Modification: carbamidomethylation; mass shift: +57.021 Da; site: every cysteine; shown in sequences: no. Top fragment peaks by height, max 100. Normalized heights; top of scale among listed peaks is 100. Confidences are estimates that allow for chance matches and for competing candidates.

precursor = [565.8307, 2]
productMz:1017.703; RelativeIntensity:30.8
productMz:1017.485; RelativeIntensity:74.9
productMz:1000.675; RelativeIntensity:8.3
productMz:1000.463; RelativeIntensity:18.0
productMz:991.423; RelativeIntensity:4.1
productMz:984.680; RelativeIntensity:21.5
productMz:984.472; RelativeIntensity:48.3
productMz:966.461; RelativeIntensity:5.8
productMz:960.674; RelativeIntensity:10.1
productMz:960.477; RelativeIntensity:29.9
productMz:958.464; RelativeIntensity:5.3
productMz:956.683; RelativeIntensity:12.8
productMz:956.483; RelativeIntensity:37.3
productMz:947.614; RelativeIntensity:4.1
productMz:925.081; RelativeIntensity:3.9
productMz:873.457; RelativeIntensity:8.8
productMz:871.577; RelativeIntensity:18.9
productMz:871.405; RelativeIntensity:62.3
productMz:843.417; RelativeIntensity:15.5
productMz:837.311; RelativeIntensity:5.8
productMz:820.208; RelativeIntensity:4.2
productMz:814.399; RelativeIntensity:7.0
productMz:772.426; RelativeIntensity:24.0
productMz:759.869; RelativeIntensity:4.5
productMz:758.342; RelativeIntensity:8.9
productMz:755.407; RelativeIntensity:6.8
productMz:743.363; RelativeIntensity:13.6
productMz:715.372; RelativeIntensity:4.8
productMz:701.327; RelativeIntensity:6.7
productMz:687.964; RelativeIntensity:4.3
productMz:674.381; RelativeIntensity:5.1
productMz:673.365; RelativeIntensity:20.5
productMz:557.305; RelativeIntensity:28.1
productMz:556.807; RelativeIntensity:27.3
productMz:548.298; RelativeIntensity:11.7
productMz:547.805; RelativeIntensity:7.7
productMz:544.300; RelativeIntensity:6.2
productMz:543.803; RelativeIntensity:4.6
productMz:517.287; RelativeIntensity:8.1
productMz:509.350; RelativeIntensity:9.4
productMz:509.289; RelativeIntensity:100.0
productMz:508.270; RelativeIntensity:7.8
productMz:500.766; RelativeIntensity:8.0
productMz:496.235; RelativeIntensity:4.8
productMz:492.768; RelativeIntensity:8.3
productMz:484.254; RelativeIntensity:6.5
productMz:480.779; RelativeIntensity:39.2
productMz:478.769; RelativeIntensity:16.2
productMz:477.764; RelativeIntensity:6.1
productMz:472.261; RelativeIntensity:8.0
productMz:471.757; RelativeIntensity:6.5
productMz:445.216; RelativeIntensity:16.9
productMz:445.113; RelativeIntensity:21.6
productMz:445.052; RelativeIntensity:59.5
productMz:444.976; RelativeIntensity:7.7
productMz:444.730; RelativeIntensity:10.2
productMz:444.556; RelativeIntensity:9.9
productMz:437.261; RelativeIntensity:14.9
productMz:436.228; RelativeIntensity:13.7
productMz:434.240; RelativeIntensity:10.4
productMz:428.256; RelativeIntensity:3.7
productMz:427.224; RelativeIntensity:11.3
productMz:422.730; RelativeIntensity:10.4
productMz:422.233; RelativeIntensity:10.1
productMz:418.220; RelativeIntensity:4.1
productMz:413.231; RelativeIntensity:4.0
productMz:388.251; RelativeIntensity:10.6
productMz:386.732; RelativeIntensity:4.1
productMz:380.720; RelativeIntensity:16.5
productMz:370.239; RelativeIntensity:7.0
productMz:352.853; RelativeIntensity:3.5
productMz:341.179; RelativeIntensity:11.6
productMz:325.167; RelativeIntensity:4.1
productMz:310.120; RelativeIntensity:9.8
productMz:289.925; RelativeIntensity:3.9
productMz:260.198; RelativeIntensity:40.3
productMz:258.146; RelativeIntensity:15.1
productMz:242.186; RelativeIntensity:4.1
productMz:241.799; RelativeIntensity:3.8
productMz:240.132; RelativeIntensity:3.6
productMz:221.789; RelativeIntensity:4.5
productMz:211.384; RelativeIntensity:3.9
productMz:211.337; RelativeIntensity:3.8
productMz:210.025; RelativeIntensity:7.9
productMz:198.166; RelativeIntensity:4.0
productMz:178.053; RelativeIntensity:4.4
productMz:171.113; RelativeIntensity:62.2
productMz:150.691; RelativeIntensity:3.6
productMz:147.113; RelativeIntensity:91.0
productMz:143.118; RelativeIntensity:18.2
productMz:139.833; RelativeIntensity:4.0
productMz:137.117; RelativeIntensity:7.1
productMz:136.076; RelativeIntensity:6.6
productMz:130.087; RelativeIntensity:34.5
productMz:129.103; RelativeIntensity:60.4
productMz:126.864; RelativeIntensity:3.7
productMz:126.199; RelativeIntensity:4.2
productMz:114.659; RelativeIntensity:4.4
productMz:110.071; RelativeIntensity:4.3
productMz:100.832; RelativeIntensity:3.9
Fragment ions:
y1 +K	147.113
y2 +L	260.198
y3 +Q	388.251
y4 +E	517.287
y6^2+ +VR	386.732
y7^2+ +T	437.261
y8^2+ +S	480.779
y9^2+ +G	509.289
b2 +LG	171.113
b3 +S	258.146
b8^2+	436.228
b9^2+ +L	492.768
y1-18	129.103
y1-17	130.087
y2-18	242.186
y3-18	370.239
y7-18^2+	428.256
y8-17^2+	472.261
y9-17^2+	500.766
b3-18	240.132
b4-18	341.179
b8-18^2+	427.224
b9-17^2+	484.254
a2	143.118
Hits: {"LGSTVREQLK": "confident"}
PTMs: none | Elemental formula: C48H87N15O16 | Mass error: +1.2 ppm | Share of listed intensity explained: 38% | Taxon: Escherichia coli | Order taken from the database: V5-R6

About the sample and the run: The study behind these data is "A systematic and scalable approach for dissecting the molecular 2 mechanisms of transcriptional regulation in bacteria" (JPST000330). Species: Escherichia coli. The study combines massively parallel reporter assays, DNA affinity chromatography with SILAC mass spectrometry, and information-theoretic modelling to dissect bacterial promoters in Escherichia coli. Promoter DNA regions, such as those of dgoR and purT, are used as baits to identify the transcription factors that bind them, with scrambled DNA as a control. Proteolysis: trypsin. Measured on LTQ Orbitrap Elite (HCD).